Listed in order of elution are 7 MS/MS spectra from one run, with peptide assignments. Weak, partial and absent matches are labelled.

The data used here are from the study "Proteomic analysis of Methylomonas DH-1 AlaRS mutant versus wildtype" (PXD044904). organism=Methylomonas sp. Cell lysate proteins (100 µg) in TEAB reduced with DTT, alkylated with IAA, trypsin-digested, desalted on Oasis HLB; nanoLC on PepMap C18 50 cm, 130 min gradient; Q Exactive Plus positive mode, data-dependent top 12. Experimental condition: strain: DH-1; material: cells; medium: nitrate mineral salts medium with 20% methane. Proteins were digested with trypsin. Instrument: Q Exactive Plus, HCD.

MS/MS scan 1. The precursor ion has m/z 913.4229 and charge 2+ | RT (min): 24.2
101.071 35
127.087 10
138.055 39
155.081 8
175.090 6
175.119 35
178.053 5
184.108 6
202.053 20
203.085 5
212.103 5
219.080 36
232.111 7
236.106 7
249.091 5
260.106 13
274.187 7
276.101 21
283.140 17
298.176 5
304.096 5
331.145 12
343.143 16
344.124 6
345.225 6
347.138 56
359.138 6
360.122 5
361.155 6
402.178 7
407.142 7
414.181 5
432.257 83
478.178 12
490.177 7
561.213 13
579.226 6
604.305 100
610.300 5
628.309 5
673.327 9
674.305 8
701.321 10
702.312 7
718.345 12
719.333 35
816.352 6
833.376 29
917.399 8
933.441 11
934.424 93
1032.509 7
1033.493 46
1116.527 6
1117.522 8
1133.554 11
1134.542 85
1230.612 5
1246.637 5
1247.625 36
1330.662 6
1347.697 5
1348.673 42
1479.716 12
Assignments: 604.305 (y6) | 934.424 (y9) | 1134.542 (y11) | 432.257 (y4) | 347.138 (b3) | 1033.493 (y10) | 1348.673 (y13) | 1247.625 (y12) | 219.080 (b2) | 175.119 (y1) | 719.333 (y7) | 101.071 (imm(Q)) | 833.376 (y8) | 276.101 (M[Oxidation]Q internal) | 283.140 (b3-64) | 343.143 (QMT-18 internal) | 561.213 (b5-18) | 260.106 (QM internal) | 478.178 (b4) | 1479.716 (y14) | 701.321 (y7-18) | 1117.522 (y11-17) | 155.081 (b2-64) | 917.399 (y9-17) | 674.305 (b6-18) | 274.187 (y2) | 407.142 (M[Oxidation]QM internal) | 702.312 (y7-17) | 232.111 (QM-28 internal) | 345.225 (y3) | 579.226 (b5) | 816.352 (y8-17) | 1330.662 (y13-18) | 1116.527 (y11-18) | 361.155 (QMT internal) | 414.181 (b4-64) | 628.309 (b6-64)
Best hit: AM[Oxidation]QMTLTVTNN[Deamidated]GDSAVR
Confidence: strong
Close rivals: AM[Oxidation]QMTLTVTN[Deamidated]NGDSAVR [very weak]
Formula: C72H124N22O29S2; Intensity explained: 80%; Bond coverage: 14 of 16

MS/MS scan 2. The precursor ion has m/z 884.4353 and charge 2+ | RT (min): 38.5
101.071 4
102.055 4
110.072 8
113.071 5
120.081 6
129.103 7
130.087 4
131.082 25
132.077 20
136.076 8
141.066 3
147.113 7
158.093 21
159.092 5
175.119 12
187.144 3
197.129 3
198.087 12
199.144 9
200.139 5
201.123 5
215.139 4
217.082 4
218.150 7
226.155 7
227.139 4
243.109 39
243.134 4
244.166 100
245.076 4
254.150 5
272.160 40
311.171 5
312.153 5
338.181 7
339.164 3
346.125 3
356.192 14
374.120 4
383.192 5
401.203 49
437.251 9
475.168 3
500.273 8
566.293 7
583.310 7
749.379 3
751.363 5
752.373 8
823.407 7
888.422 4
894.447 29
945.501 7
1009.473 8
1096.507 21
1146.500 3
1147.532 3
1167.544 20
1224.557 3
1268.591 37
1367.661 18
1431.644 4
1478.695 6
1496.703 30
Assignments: 244.166 (a2) | 401.203 (b3) | 272.160 (b2) | 1268.591 (y11) | 1496.703 (y13) | 894.447 (y7) | 131.082 (a1) | 1096.507 (y9) | 158.093 (y1-17) | 1167.544 (y10) | 1367.661 (y12) | 175.119 (y1) | 437.251 (y3) | 752.373 (y5) | 1009.473 (y8) | 500.273 (b4) | 136.076 (imm(Y)) | 583.310 (b5-18) | 823.407 (y6) | 338.181 (y2) | 566.293 (y4) | 1478.695 (y13-18) | 254.150 (b2-18) | 201.123 (VT internal) | 159.092 (imm(W)) | 383.192 (b3-18) | 243.134 (IE internal) | 215.139 (IE-28 internal) | 102.055 (imm(E))
Best hit: [Carbamidomethyl]-TIEVTASDAAWEVYR
Confidence: very weak

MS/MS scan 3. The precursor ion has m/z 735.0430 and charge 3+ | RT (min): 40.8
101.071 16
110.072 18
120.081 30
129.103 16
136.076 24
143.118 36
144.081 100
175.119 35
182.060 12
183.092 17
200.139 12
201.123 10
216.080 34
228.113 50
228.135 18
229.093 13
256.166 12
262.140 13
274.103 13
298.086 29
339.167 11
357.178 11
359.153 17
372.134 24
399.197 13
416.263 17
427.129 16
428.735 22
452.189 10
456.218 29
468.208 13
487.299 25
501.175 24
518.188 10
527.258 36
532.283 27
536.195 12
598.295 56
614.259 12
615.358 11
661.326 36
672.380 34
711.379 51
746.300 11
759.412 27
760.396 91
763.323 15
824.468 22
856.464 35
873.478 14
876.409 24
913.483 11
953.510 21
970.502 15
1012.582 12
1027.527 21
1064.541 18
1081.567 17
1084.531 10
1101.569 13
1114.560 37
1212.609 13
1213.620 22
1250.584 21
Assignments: 1114.560 (y13) | 175.119 (y1) | 856.464 (y9) | 672.380 (y7) | 120.081 (imm(F)) | 759.412 (y8) | 487.299 (y5) | 876.409 (b8) | 428.735 (y9^2+) | 1213.620 (y14) | 1027.527 (y12) | 416.263 (y4) | 101.071 (imm(Q)) | 970.502 (y11) | 763.323 (b7) | 274.103 (b3) | 536.195 (b5) | 913.483 (y10) | 746.300 (b7-17) | 615.358 (y6) | 518.188 (b5-18)
Best hit: TGDFDINIIVSGGGPSGQAGAIR at M+1
Confidence: very strong
Formula: C94H152N28O33; Intensity explained: 30%; Bond coverage: 16 of 22

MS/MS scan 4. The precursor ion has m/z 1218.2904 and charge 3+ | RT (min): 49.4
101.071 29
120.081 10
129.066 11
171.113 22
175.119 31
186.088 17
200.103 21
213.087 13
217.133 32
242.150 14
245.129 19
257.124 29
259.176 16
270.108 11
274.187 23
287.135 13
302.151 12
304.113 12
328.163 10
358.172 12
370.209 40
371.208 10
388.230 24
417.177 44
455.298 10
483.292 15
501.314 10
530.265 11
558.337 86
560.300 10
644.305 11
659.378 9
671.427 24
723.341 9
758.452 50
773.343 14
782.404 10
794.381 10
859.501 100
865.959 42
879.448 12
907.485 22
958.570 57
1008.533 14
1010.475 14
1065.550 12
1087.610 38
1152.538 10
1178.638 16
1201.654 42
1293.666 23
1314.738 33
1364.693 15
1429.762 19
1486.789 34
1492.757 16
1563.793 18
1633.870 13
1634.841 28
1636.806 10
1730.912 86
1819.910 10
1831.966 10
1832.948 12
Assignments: 859.501 (y8) | 558.337 (y5) | 1730.912 (y16) | 958.570 (y9) | 758.452 (y7) | 417.177 (PFGD internal) | 1201.654 (y11) | 865.959 (y16^2+) | 370.209 (b4) | 1087.610 (y10) | 1486.789 (y14) | 1314.738 (y12) | 217.133 (PF-28 internal) | 175.119 (y1) | 101.071 (imm(Q)) | 257.124 (GAQ internal) | 1634.841 (b17) | 388.230 (y3) | 671.427 (y6) | 1293.666 (b13) | 274.187 (y2) | 907.485 (b9) | 171.113 (b2) | 200.103 (AQ internal) | 245.129 (PF internal) | 1429.762 (y13) | 1563.793 (b16) | 186.088 (GQ internal) | 1178.638 (b12) | 1492.757 (b15) | 483.292 (b5) | 1364.693 (b14) | 242.150 (b3) | 1008.533 (b10) | 1633.870 (y15) | 287.135 (GQT internal) | 358.172 (AGQT internal) | 1065.550 (b11) | 302.151 (PFG internal) | 644.305 (PFGDLN internal) | 129.066 (GA internal) | 530.265 (PFGDL internal) | 328.163 (QAAG internal) | 1819.910 (b19) | 371.208 (y3-17) | 455.298 (a5) | 120.081 (imm(F)) | 782.404 (b16^2+) | 501.314 (y4) | 1831.966 (y17)
Best hit: LGAQIMGVHTGLDAQAAGQTPFGDLNEVTSLGLNVR at M+2
Confidence: very strong
Formula: C157H256N46O52S; Intensity explained: 89%; Bond coverage: 30 of 35

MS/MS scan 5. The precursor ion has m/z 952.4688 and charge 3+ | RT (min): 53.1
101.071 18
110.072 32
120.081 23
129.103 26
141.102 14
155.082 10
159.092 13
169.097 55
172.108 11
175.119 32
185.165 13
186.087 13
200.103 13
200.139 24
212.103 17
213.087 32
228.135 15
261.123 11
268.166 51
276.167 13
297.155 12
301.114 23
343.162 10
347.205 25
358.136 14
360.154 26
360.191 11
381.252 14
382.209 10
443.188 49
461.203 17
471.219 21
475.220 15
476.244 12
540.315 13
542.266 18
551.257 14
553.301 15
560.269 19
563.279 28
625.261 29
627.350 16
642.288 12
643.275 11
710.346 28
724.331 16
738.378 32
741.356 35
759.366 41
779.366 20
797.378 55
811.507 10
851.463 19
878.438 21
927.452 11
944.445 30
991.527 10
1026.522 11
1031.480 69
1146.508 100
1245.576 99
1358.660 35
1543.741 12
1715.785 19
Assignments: 1146.508 (y10) | 1245.576 (y11) | 1031.480 (y9) | 169.097 (AP internal) | 797.378 (y7) | 268.166 (VPA internal) | 759.366 (b7) | 1358.660 (y12) | 741.356 (b7-18) | 175.119 (y1) | 213.087 (PD internal) | 944.445 (y8) | 710.346 (y6) | 563.279 (y5) | 360.154 (PDF internal) | 347.205 (y3) | 120.081 (imm(F)) | 301.114 (DGQ internal) | 779.366 (y7-18) | 560.269 (PDFTV internal) | 1715.785 (y16) | 101.071 (a1) | 461.203 (PDFT internal) | 553.301 (PAVLGD internal) | 141.102 (AP-28 internal) | 381.252 (PAVL internal) | 358.136 (GDGQ internal) | 186.087 (GQ internal) | 276.167 (y2) | 200.103 (b2) | 476.244 (y4) | 1543.741 (y14) | 642.288 (b6-18) | 297.155 (b3) | 643.275 (b6-17) | 172.108 (a2) | 1026.522 (b10) | 927.452 (b9) | 343.162 (LGDG internal)
Best hit: QAPDFTVPAVLGDGQIVDSFSFSEATR at M+1
Confidence: very strong
Formula: C127H192N32O43; Intensity explained: 70%; Bond coverage: 19 of 26

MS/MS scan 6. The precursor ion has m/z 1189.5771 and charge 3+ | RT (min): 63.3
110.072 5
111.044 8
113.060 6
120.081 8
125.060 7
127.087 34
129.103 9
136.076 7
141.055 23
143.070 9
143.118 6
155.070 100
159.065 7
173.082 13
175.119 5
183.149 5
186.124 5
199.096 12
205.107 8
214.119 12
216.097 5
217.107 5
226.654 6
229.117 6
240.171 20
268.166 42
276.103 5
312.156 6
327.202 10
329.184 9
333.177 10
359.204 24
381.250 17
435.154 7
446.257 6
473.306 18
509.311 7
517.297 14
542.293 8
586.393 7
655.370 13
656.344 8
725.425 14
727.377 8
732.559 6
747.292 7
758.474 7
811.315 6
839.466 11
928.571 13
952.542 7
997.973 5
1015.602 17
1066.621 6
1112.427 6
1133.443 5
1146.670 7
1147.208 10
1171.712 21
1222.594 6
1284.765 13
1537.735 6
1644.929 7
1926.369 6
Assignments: 1171.712 (y13) | 473.306 (y5) | 1015.602 (y11) | 928.571 (y10) | 1284.765 (y14) | 129.103 (y1-18) | 120.081 (imm(F)) | 758.474 (y8) | 586.393 (y6) | 1644.929 (y17) | 136.076 (imm(Y)) | 435.154 (b4) | 1112.427 (b11)
Best hit: TM[Oxidation]DAGEYEAGAFYAAGADIC[Carbamidomethyl]TVLGVSGLATIGGVIK at M+2
Confidence: strong
Formula: C156H246N38O53S2; Intensity explained: 19%; Bond coverage: 10 of 35

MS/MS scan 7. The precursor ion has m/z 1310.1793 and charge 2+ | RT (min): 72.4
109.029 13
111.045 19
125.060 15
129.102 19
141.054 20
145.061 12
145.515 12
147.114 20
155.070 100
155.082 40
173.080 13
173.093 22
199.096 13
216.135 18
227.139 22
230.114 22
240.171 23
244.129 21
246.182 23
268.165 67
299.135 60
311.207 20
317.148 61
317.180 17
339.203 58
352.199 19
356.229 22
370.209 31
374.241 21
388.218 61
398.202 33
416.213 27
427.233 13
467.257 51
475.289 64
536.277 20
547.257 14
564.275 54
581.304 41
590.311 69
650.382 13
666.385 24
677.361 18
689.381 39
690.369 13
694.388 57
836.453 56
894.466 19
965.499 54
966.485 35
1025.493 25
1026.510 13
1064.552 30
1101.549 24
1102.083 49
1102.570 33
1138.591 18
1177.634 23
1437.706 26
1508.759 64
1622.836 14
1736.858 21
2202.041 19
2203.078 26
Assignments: 590.311 (y5) | 268.165 (PGL internal) | 1508.759 (y13) | 475.289 (y4) | 317.148 (b4) | 388.218 (a5) | 299.135 (b4-18) | 339.203 (PGLA internal) | 836.453 (y7) | 965.499 (y8) | 1102.083 (y20^2+) | 155.082 (b2-18) | 689.381 (y6) | 398.202 (b5-18) | 370.209 (GLAQ internal) | 1064.552 (y9) | 416.213 (b5) | 1437.706 (y12) | 1177.634 (y10) | 246.182 (y2) | 173.093 (b2) | 356.229 (y3-18) | 230.114 (TQ internal) | 374.241 (y3) | 244.129 (SGV internal) | 1736.858 (y15) | 147.114 (y1) | 129.102 (y1-18) | 145.061 (SG internal)
Best hit: ATSGVPGLAQN[Deamidated]IAEMLVEFVDTQVK at M+1
Confidence: moderate
Close rivals: ATSGVPGLAQ[Deamidated]NIAEMLVEFVDTQVK at M+1 [very weak]